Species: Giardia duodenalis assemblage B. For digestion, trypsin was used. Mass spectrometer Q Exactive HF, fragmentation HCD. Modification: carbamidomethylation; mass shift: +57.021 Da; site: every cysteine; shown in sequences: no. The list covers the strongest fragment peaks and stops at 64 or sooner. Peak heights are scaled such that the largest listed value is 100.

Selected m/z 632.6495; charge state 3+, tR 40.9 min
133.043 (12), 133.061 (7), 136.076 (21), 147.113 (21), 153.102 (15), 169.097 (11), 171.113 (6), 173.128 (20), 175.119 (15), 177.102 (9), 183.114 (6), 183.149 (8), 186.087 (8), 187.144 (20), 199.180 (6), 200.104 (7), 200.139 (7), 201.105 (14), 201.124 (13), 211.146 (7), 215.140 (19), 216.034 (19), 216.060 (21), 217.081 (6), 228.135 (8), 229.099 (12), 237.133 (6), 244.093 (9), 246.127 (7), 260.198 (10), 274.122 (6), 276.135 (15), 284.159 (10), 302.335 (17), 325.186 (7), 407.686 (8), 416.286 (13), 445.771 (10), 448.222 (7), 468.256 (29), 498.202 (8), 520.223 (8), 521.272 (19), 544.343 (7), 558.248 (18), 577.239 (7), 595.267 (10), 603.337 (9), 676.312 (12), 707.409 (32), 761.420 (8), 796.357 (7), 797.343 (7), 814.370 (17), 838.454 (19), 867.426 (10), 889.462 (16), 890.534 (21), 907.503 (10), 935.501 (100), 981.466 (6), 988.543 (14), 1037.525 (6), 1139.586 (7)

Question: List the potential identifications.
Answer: ITGGNDAQGFPMYQGVLK
Estimated confidence: 99%

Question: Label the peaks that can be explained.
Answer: 136.08 [imm. Y] | 147.11 [y1] | 186.09 [internal QG] | 187.14 [a2] | 200.10 [internal AQ] | 201.11 [internal PM-CO] | 215.14 [b2] | 229.10 [internal PM] | 260.20 [y2] | 416.29 [y4] | 448.22 [internal YQGV] | 468.26 [y8 2+] | 520.22 [internal PMYQ] | 544.34 [y5] | 558.25 [b6] | 676.31 [internal PMYQGV] | 707.41 [y6] | 796.36 [b9-H2O] | 797.34 [b9-NH3] | 814.37 [b9] | 838.45 [y7] | 935.50 [y8] | 1139.59 [y10]